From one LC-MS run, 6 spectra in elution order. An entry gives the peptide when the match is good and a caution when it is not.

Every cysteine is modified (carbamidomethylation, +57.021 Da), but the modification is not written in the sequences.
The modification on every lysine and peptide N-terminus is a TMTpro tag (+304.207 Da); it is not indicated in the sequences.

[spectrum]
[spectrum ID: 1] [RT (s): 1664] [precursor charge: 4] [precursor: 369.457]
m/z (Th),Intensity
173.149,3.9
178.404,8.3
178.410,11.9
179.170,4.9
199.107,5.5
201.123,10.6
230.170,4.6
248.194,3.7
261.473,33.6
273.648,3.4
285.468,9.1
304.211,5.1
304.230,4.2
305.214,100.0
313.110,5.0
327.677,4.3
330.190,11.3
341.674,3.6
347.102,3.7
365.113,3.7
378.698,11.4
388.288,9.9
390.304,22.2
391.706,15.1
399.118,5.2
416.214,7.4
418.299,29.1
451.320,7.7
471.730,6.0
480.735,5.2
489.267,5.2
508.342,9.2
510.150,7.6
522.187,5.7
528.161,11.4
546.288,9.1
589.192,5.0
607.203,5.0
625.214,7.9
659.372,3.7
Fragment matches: nothing assigned
Proposed peptides: not identified
Neutral mass: 1473.799 Da

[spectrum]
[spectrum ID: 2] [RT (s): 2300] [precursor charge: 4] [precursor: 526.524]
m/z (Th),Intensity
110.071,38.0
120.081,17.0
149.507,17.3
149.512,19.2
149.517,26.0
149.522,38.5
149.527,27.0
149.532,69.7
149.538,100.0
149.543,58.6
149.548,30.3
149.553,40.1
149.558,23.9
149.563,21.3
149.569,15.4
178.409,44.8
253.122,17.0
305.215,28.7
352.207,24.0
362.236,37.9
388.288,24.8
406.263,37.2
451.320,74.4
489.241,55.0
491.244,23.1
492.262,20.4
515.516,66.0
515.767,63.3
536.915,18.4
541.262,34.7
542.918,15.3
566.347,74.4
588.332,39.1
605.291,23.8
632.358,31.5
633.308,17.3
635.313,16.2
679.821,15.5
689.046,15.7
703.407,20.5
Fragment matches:
mz,ion
110.071,imm. H
120.081,imm. F
305.215,whole tag
352.207,y3^2
406.263,b1
451.320,y1
491.244,y9^3
566.347,y2
632.358,b3
679.821,y8^2
703.407,y3
Proposed peptides:
  TPELNLDQFHDK with a calcium ion in place of two protons (+37.947 Da); the site is not settled (confidence 90%)
Neutral mass: 2102.067 Da

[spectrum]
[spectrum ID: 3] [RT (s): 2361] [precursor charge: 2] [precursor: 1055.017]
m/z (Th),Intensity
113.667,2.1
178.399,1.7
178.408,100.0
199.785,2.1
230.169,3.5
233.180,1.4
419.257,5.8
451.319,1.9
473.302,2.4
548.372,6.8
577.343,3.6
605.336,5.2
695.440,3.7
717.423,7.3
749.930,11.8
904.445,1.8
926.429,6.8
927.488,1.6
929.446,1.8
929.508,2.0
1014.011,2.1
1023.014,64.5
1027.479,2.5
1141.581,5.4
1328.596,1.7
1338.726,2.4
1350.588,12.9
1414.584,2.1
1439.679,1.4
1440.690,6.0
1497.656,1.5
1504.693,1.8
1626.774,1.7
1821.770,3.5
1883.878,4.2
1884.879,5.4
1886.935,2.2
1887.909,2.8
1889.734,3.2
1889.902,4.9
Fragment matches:
mz,ion
419.257,b1
451.319,y1
548.372,y2
577.343,a2
605.336,b2
695.440,y3
904.445,b5
929.508,y5
1023.014,parent-64^2
1141.581,y7-64
1350.588,b9-64
1414.584,b9
1440.690,y10-64
1497.656,b10-64
1504.693,y10
1626.774,y11-64
Proposed peptides:
  NWPSDEM[Oxidation]PDFPK plus a sodium ion in place of a proton (+21.982 Da), site not determined (confidence 40%)
  none of these (confidence 60%)
Neutral mass: 2108.019 Da

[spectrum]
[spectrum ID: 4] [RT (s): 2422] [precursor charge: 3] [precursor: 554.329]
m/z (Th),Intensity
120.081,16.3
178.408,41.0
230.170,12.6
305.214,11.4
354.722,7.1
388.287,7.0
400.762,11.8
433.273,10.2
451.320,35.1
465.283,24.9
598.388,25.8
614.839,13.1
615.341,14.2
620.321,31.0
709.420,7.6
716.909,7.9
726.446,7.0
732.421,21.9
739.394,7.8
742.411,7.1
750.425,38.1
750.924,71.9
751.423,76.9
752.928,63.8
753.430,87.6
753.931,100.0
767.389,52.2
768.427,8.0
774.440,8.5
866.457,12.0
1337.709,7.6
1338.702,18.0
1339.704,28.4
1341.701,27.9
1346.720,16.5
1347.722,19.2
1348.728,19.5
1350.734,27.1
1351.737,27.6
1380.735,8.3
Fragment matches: nothing assigned
Proposed peptides: unidentified
Neutral mass: 1659.965 Da

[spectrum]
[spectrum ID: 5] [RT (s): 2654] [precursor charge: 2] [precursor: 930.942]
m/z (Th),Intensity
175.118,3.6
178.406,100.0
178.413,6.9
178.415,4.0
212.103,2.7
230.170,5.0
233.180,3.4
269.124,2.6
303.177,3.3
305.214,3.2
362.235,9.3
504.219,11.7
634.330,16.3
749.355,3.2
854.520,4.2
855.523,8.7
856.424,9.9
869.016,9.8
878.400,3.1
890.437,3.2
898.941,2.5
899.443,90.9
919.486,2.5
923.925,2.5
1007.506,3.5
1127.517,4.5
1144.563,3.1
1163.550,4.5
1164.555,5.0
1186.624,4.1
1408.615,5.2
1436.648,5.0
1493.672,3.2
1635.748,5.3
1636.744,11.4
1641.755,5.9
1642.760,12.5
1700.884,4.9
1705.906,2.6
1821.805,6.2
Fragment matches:
mz,ion
175.118,y1
303.177,y2
305.214,whole tag
362.235,b1
504.219,y3-17
634.330,y4
749.355,y5
878.400,y6
898.941,parent-64^2
919.486,b6-64
1163.550,b8-64
1164.555,b8-64 isotope
Proposed peptides:
  GPM[Oxidation]ETFEDLW[Dioxidation]QR (confidence 40%)
  none of these (confidence 60%)
Neutral mass: 1859.869 Da

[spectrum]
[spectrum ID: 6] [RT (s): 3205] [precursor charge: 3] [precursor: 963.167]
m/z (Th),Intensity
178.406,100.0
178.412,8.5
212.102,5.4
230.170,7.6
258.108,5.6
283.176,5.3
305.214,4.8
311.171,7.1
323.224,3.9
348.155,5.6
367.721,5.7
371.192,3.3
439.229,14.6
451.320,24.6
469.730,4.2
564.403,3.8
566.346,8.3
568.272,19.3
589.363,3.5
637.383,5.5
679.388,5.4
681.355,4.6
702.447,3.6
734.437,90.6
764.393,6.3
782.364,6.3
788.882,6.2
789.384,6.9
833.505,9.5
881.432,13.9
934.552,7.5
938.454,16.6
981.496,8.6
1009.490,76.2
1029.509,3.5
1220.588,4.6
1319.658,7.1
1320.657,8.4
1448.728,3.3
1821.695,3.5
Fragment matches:
mz,ion
212.102,int. PGG
258.108,int. QE
305.214,whole tag
311.171,int. PGGV
367.721,y4^2
371.192,int. QEI
439.229,int. PGGVQ
451.320,y1
566.346,y2
568.272,int. PGGVQE
637.383,y3
734.437,y4
782.364,b4
833.505,y5
881.432,b5
934.552,y6
938.454,b6
981.496,a7
1009.490,b7
1220.588,b10
1319.658,b11
1320.657,b11 isotope
Proposed peptides:
  GDW[Dioxidation]SVGAPGGVQEITYTVPADK (confidence 85%)
  none of these (confidence 15%)
Theoretical neutral mass: 2886.4896 Da
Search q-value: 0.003
Neutral mass: 2886.479 Da

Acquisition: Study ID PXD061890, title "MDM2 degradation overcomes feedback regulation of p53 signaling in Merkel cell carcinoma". Species sampled: Homo sapiens. Protein digestion was performed with trypsin. MS instrument: Orbitrap Fusion Lumos | fragmentation: HCD.